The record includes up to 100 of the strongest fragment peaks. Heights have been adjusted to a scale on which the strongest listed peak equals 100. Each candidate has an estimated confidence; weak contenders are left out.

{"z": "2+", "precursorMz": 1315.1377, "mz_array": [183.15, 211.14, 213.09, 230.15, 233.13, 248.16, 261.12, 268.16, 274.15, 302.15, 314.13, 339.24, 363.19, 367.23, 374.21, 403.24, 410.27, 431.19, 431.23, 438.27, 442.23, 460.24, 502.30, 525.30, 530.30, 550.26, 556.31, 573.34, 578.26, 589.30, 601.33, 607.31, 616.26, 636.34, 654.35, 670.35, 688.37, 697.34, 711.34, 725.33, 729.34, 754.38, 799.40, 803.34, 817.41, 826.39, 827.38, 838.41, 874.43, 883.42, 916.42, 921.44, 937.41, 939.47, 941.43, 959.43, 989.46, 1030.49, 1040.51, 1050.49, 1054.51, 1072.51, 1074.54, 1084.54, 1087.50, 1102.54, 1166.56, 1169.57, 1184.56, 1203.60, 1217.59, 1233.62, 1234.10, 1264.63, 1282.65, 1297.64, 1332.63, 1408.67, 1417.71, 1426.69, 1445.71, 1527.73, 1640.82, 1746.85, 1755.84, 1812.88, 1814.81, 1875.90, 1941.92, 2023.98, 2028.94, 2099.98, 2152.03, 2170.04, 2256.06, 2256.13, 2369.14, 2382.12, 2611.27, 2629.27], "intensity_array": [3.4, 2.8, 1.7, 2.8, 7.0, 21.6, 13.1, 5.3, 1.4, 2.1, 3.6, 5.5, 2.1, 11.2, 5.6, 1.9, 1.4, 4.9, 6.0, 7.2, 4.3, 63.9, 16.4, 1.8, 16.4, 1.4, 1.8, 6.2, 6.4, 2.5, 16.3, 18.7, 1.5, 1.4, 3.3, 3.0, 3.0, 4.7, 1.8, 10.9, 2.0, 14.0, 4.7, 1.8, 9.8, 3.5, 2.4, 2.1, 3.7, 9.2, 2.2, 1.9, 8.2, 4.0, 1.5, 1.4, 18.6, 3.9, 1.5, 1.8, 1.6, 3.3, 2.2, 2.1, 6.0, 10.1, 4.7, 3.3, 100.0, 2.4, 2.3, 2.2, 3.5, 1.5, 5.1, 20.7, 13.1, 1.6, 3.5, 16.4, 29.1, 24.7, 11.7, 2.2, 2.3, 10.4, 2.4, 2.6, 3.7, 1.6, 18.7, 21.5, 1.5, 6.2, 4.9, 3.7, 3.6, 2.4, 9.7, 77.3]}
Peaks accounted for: {"248.16": "y2 +TK", "363.19": "y3 +D", "460.24": "y4 +P", "607.31": "y5 +F", "754.38": "y6 +F", "883.42": "y7 +E", "1030.49": "y8 +F", "1087.50": "y9 +G", "1184.56": "y10 +P", "1297.64": "y11 +L", "1426.69": "y12 +E", "1527.73": "y13 +T", "1640.82": "y14 +I", "1755.84": "y15 +D", "1812.88": "y16 +G", "1941.92": "y17 +E", "2028.94": "y18 +S", "2099.98": "y19 +A", "1050.49": "y19++", "2256.06": "y21 +GV", "2369.14": "y22 +I", "261.12": "b2 +YP", "374.21": "b3 +I", "431.23": "b4 +G", "530.30": "b5 +V", "601.33": "b6 +A", "688.37": "b7 +S", "817.41": "b8 +E", "874.43": "b9 +G", "989.46": "b10 +D", "1102.54": "b11 +I", "1203.60": "b12 +T", "1332.63": "b13 +E", "1445.71": "b14 +L", "1746.85": "b17 +PGF", "1875.90": "b18 +E", "2170.04": "b20 +FF", "2382.12": "b22 +PD", "230.15": "y2-H2O", "442.23": "y4-H2O", "589.30": "y5-H2O", "1166.56": "y10-H2O", "1408.67": "y12-H2O", "670.35": "b7-H2O", "799.40": "b8-H2O", "1084.54": "b11-H2O", "2152.03": "b20-H2O", "233.13": "a2", "502.30": "a5", "573.34": "a6", "1074.54": "a11", "1417.71": "a14", "2629.27": "p", "183.15": "int. PI-CO", "211.14": "int. PI", "213.09": "int. PD", "268.16": "int. PIG", "302.15": "int. PGF", "314.13": "int. PDT", "367.23": "int. PIGV", "438.27": "int. PIGVA", "525.30": "int. PIGVAS", "578.26": "int. PGFEF", "725.33": "int. PGFEFF"}
ID: YPIGVASEGDITELPGFEFFPDTK
Match probability: 0.95
Other candidates: -
Modifications: none
Elemental formula: C123H177N25O39
Monoisotopic mass: 2628.2636 Da
Precursor mass error: -1.0 ppm
Share of listed intensity explained: 88%
Residues whose order the peaks leave open: Y1-P2, T23-K24

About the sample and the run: This sample is of Arabidopsis thaliana origin. Conditions of this sample: strain: Col-0; material: root; treatment: biotin 150 µM, 1 h; extract: streptavidin pull-down of biotinylated proteins. Peptides were generated by digestion with trypsin. These spectra were measured on Q Exactive HF. Where isotope peaks gave a fragment's charge, it was converted to its singly charged m/z.